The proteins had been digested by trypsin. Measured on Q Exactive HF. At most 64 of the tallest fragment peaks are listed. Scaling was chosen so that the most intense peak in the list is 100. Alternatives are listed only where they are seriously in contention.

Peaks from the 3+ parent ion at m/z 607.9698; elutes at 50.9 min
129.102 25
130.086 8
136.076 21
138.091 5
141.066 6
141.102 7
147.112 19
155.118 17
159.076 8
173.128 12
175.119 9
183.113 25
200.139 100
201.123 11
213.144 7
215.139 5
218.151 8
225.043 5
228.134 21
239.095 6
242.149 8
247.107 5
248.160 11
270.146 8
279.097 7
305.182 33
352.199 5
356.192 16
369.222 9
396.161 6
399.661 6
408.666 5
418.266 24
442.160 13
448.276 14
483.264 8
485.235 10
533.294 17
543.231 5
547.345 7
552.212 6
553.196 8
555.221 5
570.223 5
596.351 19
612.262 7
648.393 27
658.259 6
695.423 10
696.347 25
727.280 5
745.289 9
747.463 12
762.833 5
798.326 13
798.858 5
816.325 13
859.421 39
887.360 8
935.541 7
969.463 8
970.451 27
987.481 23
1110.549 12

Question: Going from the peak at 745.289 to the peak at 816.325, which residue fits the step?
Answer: Here the gap is 71.036, a match for alanine (A) with its residue mass of 71.037.

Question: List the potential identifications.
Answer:
- SGHNFDSAASTVTVSLTK | 0.99

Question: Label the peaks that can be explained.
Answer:
859.421,y17-NH3²⁺
648.393,y6
129.102,y1-H2O
147.112,y1
448.276,y4
816.325,b8
747.463,y7
248.160,y2
745.289,b7
887.360,b9
130.086,y1-NH3
935.541,y9
547.345,y5
396.161,b4
658.259,b6
399.661,b8-H2O²⁺
408.666,b8²⁺
543.231,b5
727.280,b7-H2O

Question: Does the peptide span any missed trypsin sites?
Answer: Count: 0.

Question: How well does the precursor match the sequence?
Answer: The m/z should be 607.9708 in theory, so the error is -1.6 ppm.

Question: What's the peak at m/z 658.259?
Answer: The signal at m/z 658.259 is annotated b6: the first 6 residues (SGHNFD), charge 1+.